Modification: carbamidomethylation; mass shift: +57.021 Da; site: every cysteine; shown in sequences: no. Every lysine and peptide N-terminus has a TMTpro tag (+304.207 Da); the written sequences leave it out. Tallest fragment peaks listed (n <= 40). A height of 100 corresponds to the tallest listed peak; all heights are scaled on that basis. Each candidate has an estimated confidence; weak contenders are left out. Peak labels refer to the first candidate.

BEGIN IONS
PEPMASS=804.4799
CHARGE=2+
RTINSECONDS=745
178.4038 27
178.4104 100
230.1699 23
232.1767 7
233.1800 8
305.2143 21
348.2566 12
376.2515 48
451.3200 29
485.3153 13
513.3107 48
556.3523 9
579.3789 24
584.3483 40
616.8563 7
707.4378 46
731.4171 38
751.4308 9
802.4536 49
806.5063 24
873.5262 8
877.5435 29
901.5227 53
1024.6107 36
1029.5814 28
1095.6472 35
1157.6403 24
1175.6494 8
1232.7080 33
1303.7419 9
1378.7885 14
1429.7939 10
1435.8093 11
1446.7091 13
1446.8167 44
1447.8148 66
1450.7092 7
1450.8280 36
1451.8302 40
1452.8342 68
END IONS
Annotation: y1 at 451.3200, y2 at 579.3789, y3 at 707.4378, y4 at 806.5063, y5 at 877.5435, y6 at 1024.6107, y7 at 1095.6472, y8 at 1232.7080, y8++ at 616.8563, b1 at 376.2515, b2 at 513.3107, b3 at 584.3483, b4 at 731.4171, b5 at 802.4536, b6 at 901.5227, b7 at 1029.5814, b8 at 1157.6403, a1 at 348.2566, a2 at 485.3153, a3 at 556.3523, a6 at 873.5262, whole tag at 305.2143
ID: AHAFAVQQK (prob. 0.99)
Modified residues: only the fixed ones
Calculated monoisotopic mass: 1606.9441 Da
Explained intensity: 57%
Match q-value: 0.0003
Source protein: Plectin (PLEC, Q15149)
Location: 2190-2198
Species: Homo sapiens
Observed mass: 1606.945 Da
Residues whose order the peaks leave open: none

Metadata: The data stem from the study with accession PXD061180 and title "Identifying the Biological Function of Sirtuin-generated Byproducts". This one is from Homo sapiens. Enzyme: trypsin. Acquired on Orbitrap Fusion Lumos with HCD.